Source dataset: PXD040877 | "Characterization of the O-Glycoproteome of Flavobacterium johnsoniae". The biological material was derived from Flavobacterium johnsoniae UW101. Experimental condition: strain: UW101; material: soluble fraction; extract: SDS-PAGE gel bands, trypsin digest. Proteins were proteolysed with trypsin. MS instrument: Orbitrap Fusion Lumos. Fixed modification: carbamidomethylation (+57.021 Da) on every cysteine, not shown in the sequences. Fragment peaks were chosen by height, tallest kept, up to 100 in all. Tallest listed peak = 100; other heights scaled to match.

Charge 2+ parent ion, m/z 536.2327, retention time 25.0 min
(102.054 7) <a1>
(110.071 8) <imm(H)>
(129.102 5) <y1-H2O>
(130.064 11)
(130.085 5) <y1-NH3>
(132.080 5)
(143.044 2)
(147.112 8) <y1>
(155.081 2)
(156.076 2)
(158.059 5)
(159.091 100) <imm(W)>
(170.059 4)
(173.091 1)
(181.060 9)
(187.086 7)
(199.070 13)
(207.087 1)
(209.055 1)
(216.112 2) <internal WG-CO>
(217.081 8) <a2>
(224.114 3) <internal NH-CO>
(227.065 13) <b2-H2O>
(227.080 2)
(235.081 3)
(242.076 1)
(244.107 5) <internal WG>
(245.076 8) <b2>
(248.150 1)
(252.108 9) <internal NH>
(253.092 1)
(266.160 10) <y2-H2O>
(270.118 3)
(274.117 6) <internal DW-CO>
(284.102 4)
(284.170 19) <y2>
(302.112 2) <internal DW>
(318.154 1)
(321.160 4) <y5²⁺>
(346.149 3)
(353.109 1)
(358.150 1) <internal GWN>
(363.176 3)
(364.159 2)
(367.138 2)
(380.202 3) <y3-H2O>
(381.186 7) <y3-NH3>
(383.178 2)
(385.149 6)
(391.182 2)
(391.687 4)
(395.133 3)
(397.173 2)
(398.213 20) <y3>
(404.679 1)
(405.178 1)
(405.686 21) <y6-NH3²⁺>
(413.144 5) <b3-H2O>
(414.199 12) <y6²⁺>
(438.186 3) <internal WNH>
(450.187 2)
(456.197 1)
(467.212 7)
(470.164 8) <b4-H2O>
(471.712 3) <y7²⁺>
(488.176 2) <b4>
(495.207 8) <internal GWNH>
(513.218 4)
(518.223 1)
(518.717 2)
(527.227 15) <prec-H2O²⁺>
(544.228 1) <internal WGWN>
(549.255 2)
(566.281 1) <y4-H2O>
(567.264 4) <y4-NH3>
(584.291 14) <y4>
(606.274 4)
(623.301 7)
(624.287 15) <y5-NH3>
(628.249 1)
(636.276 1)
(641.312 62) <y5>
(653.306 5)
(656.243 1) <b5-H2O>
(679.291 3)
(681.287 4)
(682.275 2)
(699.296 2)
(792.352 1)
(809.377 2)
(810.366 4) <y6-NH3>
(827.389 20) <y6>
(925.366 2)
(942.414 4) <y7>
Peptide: EDWGWNHK
Reliability: 0.99
Calculated mass: 1070.4570 Da
Error: -5.7 ppm
Explained intensity: 73%
Source protein: NAD-dependent epimerase/dehydratase (Fjoh_1200, A5FKP2)
Organism: Flavobacterium johnsoniae
Residues the ladder does not order: none